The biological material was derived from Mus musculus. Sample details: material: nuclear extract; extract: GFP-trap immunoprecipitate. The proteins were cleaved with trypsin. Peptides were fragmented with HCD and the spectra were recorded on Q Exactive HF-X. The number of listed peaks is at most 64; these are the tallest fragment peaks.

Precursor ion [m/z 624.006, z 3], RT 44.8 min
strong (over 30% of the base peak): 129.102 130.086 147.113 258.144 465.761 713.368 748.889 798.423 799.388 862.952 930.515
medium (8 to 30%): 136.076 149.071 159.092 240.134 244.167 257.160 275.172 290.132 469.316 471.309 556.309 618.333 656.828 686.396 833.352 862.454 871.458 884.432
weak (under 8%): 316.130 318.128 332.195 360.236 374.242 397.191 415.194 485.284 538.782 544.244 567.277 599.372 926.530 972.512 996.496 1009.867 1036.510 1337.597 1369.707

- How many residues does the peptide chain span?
  Its length is 15 residues.

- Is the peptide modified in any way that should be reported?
  Modifications to report: none.

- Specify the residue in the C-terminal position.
  Lysine, written K.

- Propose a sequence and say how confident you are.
  REEEEERQLLLAVQK [0.99]

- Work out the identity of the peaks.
  147.113 y1+, 275.172 y2+, 374.242 y3+, 599.372 y10++, 415.194 b3+, 656.828 b10++, 713.368 b11++, 748.889 b12++, 798.423 b13++, 862.454 b14++, 129.102 y1-H2O+, 130.086 y1-NH3+, 257.160 y2-H2O+, 258.144 y2-NH3+, 618.333 prec-NH3+++, 862.952 b14++ M+1

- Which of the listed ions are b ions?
  b3, b10, b11, b12, b13 and b14.